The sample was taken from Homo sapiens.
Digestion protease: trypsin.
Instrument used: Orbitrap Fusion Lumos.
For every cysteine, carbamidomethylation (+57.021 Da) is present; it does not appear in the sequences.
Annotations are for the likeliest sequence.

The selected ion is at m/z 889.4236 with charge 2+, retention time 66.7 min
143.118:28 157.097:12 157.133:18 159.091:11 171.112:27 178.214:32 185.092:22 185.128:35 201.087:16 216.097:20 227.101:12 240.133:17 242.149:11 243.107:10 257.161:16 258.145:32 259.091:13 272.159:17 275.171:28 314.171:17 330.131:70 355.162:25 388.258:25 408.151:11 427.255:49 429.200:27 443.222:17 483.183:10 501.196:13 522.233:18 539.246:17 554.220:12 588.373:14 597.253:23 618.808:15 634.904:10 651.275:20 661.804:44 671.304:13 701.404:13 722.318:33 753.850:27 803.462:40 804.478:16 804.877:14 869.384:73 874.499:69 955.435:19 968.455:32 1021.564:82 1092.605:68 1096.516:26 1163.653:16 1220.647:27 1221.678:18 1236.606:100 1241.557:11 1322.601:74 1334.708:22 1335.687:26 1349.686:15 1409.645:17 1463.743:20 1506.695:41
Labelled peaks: y2 (275.171); y4 (522.233); y5 (651.275); y6 (722.318); y7 (869.384); y8 (968.455); y9 (1096.516); y11 (1322.601); y11²⁺ (661.804); y12 (1409.645); y13 (1506.695); y13²⁺ (753.850); b2 (171.112); b3 (272.159); y2-H2O (257.161); y2-NH3 (258.145); a2 (143.118); int PEQ (355.162); int PSPEQ (539.246)
Assignment: AVTPSPEQVFAECSQK (prob. 99%)
Chemical formula: C76H120N20O27S; Theoretical neutral mass: 1776.8352 Da; Precursor mass error: -1.5 ppm; Intensity explained: 34%; Bonds covered: 11 of 15; Protein match: Zinc finger ZZ-type and EF-hand domain-containing protein 1 (ZZEF1, O43149); Residues: 2072-2087; Organism: Homo sapiens; Precursor neutral mass: 1776.833 Da; Residues the ladder does not order: A1-V2, P6-E7, C13-S14, Q15-K16
Looks chimeric with: IAEENGAAFAGGTSLIQK, 2+, precursor 888.96. Ions: b2 (185.128); b3 (314.171); y3 (388.258); y5 (588.373); y8 (803.462); y9 (874.499); y10 (1021.564); y11 (1092.605); y14 (1334.708); y15 (1463.743)